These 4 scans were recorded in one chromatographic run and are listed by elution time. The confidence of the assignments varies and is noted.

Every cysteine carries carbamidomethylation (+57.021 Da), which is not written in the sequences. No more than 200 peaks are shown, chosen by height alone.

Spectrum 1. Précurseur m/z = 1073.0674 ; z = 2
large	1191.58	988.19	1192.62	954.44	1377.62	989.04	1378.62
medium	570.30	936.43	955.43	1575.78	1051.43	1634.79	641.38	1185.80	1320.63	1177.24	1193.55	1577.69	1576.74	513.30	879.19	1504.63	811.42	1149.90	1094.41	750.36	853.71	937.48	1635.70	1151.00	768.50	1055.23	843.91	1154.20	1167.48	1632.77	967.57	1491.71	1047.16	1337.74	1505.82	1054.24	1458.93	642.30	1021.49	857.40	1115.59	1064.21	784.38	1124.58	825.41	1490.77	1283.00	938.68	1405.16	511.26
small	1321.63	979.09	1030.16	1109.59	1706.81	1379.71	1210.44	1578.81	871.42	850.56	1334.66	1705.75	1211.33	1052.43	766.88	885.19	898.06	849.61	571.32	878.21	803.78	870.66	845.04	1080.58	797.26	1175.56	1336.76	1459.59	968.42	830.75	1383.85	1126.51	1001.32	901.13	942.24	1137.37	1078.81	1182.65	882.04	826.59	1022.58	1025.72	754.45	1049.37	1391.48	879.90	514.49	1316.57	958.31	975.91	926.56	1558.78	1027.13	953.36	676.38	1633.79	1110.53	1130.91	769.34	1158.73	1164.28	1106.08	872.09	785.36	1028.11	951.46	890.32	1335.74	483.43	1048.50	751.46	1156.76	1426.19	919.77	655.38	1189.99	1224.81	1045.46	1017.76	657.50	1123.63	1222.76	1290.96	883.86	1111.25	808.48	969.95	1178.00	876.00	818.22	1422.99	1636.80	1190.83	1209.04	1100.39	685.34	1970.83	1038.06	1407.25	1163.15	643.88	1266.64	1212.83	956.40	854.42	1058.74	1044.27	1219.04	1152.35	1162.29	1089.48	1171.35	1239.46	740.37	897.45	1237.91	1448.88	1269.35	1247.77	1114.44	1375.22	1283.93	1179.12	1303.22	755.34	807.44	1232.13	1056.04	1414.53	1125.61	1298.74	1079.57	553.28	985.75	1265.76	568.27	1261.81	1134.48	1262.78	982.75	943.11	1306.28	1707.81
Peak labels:
y_5: 513.30
y_6: 570.30
y_7: 641.38
y_8: 754.45
y_9: 811.42
y_11: 1021.49
y_13: 1191.58
y_14: 1320.63
y_15: 1377.62
y_16: 1490.77
y_18: 1634.79
y_19^2: 853.71
y_22^2: 988.19
b_6: 511.26
b_7: 568.27
b_8: 655.38
b_10: 825.41
b_11: 954.44
b_13: 1124.58
b_15: 1334.66
b_17: 1504.63
b_18: 1575.78
b_19: 1632.77
b_9-H2O: 750.36
b_10-H2O: 807.44
b_11-H2O: 936.43
a_9: 740.37
y_5 M+1: 514.49
y_6 M+1: 571.32
y_7 M+1: 642.30
b_9-H2O M+1: 751.46
b_10 M+1: 826.59
b_11-H2O M+1: 937.48
b_11 M+1: 955.43
y_11 M+1: 1022.58
b_13 M+1: 1125.61
y_13 M+1: 1192.62
y_14 M+1: 1321.63
b_15 M+1: 1335.74
y_15 M+1: 1378.62
b_17 M+1: 1505.82
b_18 M+1: 1576.74
b_19 M+1: 1633.79
y_18 M+1: 1635.70
Top hit: GLP[Oxidation]GVAGSLGEP[Oxidation]GPLGIAGPP[Oxidation]GAR (prob. 70%); else anything else (prob. 30%)

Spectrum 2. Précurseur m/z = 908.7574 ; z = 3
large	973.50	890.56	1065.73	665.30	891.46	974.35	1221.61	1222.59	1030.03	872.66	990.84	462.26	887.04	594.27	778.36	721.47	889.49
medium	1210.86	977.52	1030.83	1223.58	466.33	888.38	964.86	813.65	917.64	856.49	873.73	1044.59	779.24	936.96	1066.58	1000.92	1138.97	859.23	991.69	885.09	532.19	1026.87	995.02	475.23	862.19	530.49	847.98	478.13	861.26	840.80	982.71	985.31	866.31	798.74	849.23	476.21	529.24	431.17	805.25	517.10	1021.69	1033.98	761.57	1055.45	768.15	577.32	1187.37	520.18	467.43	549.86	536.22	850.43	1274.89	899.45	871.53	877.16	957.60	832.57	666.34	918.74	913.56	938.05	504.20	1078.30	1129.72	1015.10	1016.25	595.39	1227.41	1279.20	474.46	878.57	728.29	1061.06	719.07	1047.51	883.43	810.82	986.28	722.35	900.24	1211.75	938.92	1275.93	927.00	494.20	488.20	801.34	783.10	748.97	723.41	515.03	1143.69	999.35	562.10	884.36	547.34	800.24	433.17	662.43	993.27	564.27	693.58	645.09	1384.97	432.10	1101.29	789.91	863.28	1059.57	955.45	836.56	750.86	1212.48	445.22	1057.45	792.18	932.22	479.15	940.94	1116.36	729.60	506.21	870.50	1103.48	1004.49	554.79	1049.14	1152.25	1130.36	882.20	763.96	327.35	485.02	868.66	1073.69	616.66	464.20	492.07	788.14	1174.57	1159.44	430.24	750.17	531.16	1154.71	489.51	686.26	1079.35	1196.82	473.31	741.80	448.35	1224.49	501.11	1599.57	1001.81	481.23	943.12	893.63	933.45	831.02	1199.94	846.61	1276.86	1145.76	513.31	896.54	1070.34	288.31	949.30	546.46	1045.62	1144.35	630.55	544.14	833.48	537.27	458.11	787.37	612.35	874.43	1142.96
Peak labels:
y_3: 466.33
y_4: 594.27
y_5: 665.30
y_6: 778.36
y_8: 977.52
y_10: 1223.58
b_8: 805.25
b_15: 1599.57
b_18^2: 973.50
b_19^2: 1030.03
b_20^2: 1065.73
b_21^2: 1129.72
y_4 M+1: 595.39
y_5 M+1: 666.34
y_10 M+1: 1224.49
Top hit: YYGGGYGSTQATFM[Oxidation]VFQALAQYQR selected as M+1 (prob. 90%)

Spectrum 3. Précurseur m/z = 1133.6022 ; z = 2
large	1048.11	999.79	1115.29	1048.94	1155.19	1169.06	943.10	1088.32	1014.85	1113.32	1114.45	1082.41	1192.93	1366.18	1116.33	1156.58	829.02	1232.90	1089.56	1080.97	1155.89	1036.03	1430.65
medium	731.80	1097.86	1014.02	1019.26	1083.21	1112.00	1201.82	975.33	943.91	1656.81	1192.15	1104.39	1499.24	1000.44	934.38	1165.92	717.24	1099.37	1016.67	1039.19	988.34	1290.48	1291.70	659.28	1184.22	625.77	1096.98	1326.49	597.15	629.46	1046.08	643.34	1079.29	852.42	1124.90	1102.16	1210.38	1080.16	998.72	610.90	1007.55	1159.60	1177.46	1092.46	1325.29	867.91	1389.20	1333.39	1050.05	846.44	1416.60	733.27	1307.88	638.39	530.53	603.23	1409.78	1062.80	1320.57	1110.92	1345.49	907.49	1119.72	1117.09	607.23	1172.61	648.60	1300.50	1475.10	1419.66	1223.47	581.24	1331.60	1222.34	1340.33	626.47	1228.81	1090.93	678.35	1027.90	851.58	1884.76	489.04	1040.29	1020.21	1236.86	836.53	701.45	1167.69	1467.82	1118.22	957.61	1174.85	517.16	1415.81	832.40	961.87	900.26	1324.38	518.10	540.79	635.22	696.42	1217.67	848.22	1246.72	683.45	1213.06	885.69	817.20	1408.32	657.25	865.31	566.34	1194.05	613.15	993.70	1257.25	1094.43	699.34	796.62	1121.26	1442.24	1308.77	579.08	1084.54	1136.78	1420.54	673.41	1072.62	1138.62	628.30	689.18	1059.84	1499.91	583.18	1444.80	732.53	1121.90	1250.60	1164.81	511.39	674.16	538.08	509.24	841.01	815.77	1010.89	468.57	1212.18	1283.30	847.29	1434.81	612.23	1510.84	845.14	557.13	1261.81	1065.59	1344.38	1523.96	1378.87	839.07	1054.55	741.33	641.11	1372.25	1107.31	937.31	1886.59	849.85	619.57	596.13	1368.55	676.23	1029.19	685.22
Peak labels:
y_5: 603.23
y_6: 717.24
y_7: 846.44
y_8: 975.33
y_10: 1201.82
y_12: 1430.65
y_16: 1884.76
y_16^2: 943.10
y_17^2: 999.79
y_18^2: 1048.11
b_6: 607.23
b_13: 1419.66
y_6-H2O: 699.34
b_11-H2O: 1159.60
y_7 M+1: 847.29
b_13 M+1: 1420.54
Top hit: AVPLPEEVTQILEENSDLIR selected as M+1 (prob. 99%)

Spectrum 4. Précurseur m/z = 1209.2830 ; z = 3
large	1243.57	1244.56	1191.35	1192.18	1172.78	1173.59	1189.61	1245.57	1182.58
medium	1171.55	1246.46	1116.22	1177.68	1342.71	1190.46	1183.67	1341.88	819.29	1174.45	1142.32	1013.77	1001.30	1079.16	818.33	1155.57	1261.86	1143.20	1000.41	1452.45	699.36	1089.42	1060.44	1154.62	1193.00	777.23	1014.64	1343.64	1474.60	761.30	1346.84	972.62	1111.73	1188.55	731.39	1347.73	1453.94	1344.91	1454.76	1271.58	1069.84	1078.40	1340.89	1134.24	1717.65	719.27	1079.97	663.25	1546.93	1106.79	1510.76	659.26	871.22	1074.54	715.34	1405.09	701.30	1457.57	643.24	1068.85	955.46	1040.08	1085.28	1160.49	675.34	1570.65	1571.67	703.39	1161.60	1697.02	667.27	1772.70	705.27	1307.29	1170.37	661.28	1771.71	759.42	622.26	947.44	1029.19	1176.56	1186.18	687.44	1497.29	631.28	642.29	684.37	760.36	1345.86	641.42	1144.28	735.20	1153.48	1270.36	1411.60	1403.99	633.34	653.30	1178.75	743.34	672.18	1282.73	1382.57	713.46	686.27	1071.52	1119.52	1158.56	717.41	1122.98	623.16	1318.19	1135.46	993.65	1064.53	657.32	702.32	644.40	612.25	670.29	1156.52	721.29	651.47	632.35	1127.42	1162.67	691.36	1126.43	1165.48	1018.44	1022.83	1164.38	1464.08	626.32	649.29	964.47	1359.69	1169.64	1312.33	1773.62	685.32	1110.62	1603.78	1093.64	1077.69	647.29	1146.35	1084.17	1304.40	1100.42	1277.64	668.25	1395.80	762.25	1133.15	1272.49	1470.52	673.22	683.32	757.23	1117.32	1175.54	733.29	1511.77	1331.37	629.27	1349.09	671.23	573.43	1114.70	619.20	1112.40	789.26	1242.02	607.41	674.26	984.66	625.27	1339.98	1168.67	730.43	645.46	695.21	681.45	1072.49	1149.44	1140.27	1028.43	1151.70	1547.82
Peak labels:
y_7: 731.39
y_8: 818.33
y_10: 1018.44
y_12: 1243.57
y_13: 1342.71
y_17: 1771.71
y_22^2: 1177.68
b_9: 1000.41
b_10: 1071.52
b_12: 1271.58
b_13: 1457.57
b_14: 1570.65
b_19^2: 1013.77
b_20^2: 1078.40
b_22^2: 1191.35
b_29^2: 1546.93
b_8 or b_16^2: 871.22
b_21^2 or b_11: 1142.32
b_10 M+1: 1072.49
y_12 M+1: 1244.56
b_12 M+1: 1272.49
y_13 M+1: 1343.64
b_14 M+1: 1571.67
y_17 M+1: 1772.70
Top hit: KLGDDTQLEAAEWLGLLGDEQVPQAESVVDALSK selected as M+1 (prob. 90%)

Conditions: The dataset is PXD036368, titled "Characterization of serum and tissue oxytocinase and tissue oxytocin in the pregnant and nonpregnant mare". Source species: Equus caballus. Digestion of the proteins employed trypsin. The instrument was Orbitrap Fusion. The fragment scans are low resolution (about ±0.5 m/z).